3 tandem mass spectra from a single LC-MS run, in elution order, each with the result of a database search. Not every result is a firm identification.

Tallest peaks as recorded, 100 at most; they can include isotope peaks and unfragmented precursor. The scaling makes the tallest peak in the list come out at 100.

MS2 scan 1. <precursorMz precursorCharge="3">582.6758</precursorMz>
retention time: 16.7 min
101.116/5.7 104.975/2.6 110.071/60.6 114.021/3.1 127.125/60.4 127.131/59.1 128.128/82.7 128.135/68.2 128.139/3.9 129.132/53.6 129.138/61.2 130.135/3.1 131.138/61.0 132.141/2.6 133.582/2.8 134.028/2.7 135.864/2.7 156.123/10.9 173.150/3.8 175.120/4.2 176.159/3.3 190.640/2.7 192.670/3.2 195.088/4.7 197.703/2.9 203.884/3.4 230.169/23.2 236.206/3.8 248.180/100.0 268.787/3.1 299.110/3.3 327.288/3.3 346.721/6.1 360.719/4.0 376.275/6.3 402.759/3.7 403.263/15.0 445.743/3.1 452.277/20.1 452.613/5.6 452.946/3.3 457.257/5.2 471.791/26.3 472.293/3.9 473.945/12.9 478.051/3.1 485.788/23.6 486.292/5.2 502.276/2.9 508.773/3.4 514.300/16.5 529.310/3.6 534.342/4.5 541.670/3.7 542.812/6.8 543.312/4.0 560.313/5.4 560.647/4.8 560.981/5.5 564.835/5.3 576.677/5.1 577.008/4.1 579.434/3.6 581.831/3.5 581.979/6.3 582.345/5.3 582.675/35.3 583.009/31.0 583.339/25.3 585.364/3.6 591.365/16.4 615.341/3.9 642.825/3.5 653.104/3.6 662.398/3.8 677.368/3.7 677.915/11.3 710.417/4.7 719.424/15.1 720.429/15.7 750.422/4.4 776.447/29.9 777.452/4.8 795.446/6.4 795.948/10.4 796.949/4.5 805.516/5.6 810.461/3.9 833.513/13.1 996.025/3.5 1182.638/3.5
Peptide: no peptide assigned

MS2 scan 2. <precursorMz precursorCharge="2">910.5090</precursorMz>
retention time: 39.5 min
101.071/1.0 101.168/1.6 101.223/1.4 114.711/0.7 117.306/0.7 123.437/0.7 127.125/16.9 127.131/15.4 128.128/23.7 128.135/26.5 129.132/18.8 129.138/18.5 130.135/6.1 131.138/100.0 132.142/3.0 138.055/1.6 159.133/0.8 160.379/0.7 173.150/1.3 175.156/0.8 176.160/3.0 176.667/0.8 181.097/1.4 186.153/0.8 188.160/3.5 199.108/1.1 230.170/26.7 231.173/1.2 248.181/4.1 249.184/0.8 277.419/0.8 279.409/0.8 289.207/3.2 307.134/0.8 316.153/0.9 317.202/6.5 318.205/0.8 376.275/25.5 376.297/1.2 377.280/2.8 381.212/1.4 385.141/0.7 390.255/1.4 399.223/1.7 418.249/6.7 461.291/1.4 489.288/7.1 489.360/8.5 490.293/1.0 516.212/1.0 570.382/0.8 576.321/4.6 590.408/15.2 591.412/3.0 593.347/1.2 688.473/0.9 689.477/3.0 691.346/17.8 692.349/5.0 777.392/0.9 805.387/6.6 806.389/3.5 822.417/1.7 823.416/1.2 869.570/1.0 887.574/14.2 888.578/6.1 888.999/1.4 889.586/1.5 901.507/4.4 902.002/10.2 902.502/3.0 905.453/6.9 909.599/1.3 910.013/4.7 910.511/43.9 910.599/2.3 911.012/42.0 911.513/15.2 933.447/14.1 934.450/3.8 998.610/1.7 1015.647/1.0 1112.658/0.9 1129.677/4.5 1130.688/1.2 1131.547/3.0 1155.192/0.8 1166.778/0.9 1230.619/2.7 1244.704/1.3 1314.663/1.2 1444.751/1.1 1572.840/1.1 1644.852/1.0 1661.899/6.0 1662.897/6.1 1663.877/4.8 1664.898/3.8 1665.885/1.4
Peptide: no confident match

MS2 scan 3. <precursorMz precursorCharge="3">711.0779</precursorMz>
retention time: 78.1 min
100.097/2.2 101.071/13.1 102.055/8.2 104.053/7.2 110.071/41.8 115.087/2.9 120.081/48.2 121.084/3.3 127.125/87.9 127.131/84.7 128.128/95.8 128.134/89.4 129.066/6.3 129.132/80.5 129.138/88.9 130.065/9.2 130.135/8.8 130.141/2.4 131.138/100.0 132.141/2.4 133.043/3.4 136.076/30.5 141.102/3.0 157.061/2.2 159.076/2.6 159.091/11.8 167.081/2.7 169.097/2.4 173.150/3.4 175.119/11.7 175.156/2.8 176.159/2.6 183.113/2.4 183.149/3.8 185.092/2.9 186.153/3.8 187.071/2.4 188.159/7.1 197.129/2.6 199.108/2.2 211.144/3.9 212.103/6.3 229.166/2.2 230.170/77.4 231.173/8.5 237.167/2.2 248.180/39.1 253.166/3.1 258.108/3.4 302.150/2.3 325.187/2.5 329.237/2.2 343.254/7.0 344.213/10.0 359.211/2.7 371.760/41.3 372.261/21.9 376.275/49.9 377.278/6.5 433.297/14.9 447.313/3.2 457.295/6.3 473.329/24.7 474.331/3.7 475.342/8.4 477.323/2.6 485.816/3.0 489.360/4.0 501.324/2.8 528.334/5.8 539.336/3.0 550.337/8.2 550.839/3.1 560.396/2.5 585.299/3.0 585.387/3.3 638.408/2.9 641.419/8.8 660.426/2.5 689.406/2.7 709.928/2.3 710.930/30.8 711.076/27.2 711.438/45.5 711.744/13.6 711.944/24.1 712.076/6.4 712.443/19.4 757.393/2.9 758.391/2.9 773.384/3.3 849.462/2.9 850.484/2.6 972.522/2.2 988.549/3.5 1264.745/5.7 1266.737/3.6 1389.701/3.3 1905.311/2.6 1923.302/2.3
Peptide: (+229.16)-NLALFEDELDIRPK(+229.16) (good, 85%); something unlisted (speculative, 15%)
Bond coverage: 9 of 13; Stretches of unproven order: F5-D7, L9-D10, I11-R12
Fragment annotation:
376.28 y1+
473.33 y2+
237.17 y2++
371.76 y4++
485.82 y6++
550.34 y7++
344.21 b1+
457.30 b2+
528.33 b3+
641.42 b4+
1389.70 b10+
711.08 prec+++
102.06 immonium E
120.08 immonium F
230.17 intact tag
127.13 reporter
127.13 reporter
128.13 reporter
128.13 reporter
129.13 reporter
129.14 reporter
130.14 reporter
130.14 reporter
131.14 reporter
121.08 immonium F iso1
132.14 reporter iso1
231.17 intact tag iso1
372.26 y4++ iso1
377.28 y1+ iso1
474.33 y2+ iso1
550.84 y7++ iso1

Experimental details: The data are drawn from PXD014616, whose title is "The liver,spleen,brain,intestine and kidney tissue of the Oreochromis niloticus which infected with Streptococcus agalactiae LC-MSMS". Taxonomy: Oreochromis niloticus niloticus. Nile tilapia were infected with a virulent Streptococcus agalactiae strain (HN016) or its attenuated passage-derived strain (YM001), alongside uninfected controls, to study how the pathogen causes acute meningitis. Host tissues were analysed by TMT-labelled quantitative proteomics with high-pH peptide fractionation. The sample: fraction: 10. Protease for the digest: trypsin. Measured on Q Exactive (HCD).